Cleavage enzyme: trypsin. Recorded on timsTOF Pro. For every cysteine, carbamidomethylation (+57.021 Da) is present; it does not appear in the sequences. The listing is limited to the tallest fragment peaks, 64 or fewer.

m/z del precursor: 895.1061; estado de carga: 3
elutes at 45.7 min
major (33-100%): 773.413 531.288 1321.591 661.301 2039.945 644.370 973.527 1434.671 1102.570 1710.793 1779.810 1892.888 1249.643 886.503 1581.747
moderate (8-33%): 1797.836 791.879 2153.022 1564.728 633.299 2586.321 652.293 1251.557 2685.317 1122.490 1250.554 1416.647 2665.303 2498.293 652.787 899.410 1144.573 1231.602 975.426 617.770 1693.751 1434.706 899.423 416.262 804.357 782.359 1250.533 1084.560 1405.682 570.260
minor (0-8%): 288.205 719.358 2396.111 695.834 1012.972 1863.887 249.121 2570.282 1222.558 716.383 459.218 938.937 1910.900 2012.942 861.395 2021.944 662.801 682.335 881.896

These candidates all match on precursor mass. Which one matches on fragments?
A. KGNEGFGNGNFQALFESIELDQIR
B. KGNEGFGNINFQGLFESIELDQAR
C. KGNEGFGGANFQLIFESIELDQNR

Result: A, KGNEGFGNGNFQALFESIELDQIR.

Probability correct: 99%
Peak identities: 773.41: y6, 531.29: y4, 1321.59: b13, 661.30: b13^2, 2039.95: b19, 644.37: y5, 973.53: y8, 1434.67: b14, 1102.57: y9, 1710.79: b16, 1779.81: b17-H2O, 1892.89: b18-H2O, 1249.64: y10, 886.50: y7, 1581.75: b15, 1797.84: b17, 2153.02: b20, 1564.73: b15-NH3, 633.30: b6, 652.29: b13-H2O^2, 1251.56: b12 isotope, 1122.49: b11, 1250.55: b12, 1416.65: b14-H2O, 652.79: b13-NH3^2, 899.41: b17^2, 975.43: b10, 1693.75: b16-NH3, 416.26: y3, 804.36: b8, 782.36: b15-H2O^2, 1084.56: y9-H2O, 288.21: y2, 2396.11: b22, 1222.56: a12, 1910.90: b18, 861.40: b9, 2021.94: b19-H2O